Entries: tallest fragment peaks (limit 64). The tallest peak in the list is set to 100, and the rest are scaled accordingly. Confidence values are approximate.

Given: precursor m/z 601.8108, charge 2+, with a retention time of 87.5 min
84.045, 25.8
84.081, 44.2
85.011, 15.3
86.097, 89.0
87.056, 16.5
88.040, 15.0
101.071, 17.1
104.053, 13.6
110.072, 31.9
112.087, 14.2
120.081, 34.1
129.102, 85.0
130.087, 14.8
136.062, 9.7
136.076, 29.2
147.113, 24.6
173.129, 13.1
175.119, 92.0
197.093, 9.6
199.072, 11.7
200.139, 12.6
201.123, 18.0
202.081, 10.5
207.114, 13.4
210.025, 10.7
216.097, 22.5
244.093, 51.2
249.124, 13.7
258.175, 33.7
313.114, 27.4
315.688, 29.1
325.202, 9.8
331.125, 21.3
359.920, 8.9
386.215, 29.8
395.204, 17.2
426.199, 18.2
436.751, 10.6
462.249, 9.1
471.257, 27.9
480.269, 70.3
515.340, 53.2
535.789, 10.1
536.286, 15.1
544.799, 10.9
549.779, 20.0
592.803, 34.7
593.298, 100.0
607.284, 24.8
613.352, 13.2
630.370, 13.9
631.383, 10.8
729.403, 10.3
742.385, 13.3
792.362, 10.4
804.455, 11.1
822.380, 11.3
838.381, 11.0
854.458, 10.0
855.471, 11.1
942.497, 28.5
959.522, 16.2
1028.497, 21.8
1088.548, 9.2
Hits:
1) NESLEDALRR - confident, 99%
PTMs: none
Formula: C48H83N17O19
Calculated mass: 1201.6051 Da
Precursor error: +1.6 ppm
Share of listed intensity explained: 58%
Backbone bonds with an ion: 6 of 9
Observed mass: 1201.607 Da
Residues the ladder does not order: L4-E5, A7-R9
Peak annotations: 175.119: y1; 515.340: y4; 630.370: y5; 315.688: y5++; 436.751: y7++; 959.522: y8; 480.269: y8++; 544.799: y9++; 244.093: b2; 331.125: b3; 1028.497: b9; 613.352: y5-NH3; 742.385: y6-NH3; 855.471: y7-NH3; 942.497: y8-NH3; 471.257: y8-H2O++; 535.789: y9-H2O++; 313.114: b3-H2O; 426.199: b4-H2O; 87.056: a1; 216.097: a2; 592.803: precursor-H2O++; 593.298: precursor-NH3++; 173.129: internal SL-CO; 201.123: internal SL; 84.045: Imm-E-H2O; 86.097: Imm-L/I; 88.040: Imm-D; 112.087: Imm-R-NH3

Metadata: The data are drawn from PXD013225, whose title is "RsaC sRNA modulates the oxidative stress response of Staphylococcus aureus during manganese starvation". This one is from Staphylococcus aureus. Experimental condition: material: cytoplasmic proteins; method: label-free nanoLC-MS/MS. Digestion: trypsin.